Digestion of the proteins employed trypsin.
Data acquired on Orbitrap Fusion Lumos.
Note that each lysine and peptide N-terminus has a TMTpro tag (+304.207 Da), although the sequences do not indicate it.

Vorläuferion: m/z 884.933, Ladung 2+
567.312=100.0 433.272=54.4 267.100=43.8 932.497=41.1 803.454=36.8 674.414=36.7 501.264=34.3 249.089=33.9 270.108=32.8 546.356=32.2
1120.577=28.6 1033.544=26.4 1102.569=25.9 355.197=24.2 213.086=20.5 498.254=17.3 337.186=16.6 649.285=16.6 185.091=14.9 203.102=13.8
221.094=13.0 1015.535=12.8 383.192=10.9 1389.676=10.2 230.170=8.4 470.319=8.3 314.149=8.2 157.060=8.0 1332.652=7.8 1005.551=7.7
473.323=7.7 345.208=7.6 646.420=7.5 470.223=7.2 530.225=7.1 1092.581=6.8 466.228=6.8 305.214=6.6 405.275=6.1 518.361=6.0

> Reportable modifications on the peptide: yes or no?
Yes, it has oxidation on M12.

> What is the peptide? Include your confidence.
QLQEETSPDGIM(ox)T (near certain, 99%)

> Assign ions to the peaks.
{"267.100": "y2", "649.285": "y6", "433.272": "b1", "546.356": "b2", "674.414": "b3", "803.454": "b4", "932.497": "b5", "1033.544": "b6", "1120.577": "b7", "1332.652": "b9", "1389.676": "b10", "203.102": "y2-CH4SO", "249.089": "y2-H2O", "1015.535": "b6-H2O", "1102.569": "b7-H2O", "405.275": "a1", "518.361": "a2", "646.420": "a3", "1005.551": "a6", "1092.581": "a7", "185.091": "int. SP", "213.086": "int. PD", "270.108": "int. PDG", "383.192": "int. PDGI", "530.225": "int. PDGIM(ox)", "305.214": "cleaved tag"}